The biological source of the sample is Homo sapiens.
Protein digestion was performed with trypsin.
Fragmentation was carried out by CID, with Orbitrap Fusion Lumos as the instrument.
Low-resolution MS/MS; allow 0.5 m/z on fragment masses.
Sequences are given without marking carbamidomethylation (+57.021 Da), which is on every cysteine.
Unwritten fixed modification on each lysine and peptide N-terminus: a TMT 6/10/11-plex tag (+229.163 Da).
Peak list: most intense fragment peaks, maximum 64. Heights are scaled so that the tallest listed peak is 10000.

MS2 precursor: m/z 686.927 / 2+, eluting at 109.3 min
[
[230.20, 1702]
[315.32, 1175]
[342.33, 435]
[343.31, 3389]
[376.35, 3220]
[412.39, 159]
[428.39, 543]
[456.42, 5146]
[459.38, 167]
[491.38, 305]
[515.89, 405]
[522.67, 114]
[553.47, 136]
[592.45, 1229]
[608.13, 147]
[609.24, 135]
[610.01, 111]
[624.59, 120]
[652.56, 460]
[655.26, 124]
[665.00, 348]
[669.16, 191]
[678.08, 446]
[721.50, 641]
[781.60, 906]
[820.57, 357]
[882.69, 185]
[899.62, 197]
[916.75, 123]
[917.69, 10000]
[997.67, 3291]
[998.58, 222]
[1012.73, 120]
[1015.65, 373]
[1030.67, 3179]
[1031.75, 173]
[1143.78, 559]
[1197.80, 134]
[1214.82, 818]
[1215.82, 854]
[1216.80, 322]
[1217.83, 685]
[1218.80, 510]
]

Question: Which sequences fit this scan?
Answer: ILPVETDK
Confidence: very high

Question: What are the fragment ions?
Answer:
y1 376.35
y2 491.38
y3 592.45
y4 721.50
y5 820.57
y6 917.69
y7 1030.67
y7 2+ 515.89
b1 343.31
b2 456.42
b3 553.47
b4 652.56
b5 781.60
b6 882.69
b7 997.67
y6-H2O 899.62
a1 315.32
a2 428.39
p-H2O 2+ 678.08
b7 isotope 998.58
y7 isotope 1031.75

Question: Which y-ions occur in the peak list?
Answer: y1, y2, y3, y4, y5, y6 and y7.

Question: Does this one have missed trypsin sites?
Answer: Count: 0.